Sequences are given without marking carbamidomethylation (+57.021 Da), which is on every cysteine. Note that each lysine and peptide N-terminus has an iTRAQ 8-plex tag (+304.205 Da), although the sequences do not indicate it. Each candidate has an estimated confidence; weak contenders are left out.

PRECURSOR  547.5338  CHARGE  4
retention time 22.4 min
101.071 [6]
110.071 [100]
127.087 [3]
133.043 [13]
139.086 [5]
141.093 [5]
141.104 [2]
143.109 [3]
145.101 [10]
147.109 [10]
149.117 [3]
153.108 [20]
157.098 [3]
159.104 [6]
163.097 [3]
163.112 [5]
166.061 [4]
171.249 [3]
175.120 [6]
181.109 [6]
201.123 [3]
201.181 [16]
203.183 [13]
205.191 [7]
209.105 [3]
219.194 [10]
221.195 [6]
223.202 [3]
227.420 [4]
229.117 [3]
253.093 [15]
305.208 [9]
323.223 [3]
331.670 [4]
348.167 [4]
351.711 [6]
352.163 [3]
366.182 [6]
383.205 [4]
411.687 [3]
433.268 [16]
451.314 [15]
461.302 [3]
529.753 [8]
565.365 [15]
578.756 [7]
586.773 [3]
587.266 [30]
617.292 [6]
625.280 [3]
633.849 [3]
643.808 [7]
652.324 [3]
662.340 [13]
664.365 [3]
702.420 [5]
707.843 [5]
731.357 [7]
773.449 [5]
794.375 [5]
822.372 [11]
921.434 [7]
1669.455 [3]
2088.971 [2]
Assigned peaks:
y1 +K	451.314
y2 +N	565.365
y3 +H	702.420
y3++	351.711
y4 +A	773.449
y8++	633.849
b1 +Q	433.268
b3 +DN	662.340
b4 +C	822.372
b5 +V	921.434
b6++ +H	529.753
b7++ +D	587.266
b8++ +L	643.808
b9++ +Q	707.843
b7-NH3++	578.756
a4	794.375
int. AH-CO	181.109
int. DL-CO	201.123
int. AH	209.105
int. DL	229.117
int. HD	253.093
int. VHD	352.163
Q immonium	101.071
H immonium	110.071
C(cam) immonium	133.043
Peptide matches:
1. QDNCVHDLQAHNK [very strong]
PTMs: only the fixed ones | Error: -2.3 ppm | Explained intensity: 59% | Backbone bonds with an ion: 11 of 12 | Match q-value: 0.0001 | Precursor neutral mass: 2186.106 Da | Order not fixed by the main ion series: D2-N3

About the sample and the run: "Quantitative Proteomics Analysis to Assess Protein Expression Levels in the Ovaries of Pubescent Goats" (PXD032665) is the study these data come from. Sampled organism(s): Capra hircus. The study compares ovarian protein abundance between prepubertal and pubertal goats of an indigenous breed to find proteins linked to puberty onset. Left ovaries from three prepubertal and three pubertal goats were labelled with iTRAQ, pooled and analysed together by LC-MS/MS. Experimental condition: strain: Anhui white goat; material: ovary; itraq mix: prepubertal and pubertal ovaries. Digest: trypsin. Measured on Q Exactive HF.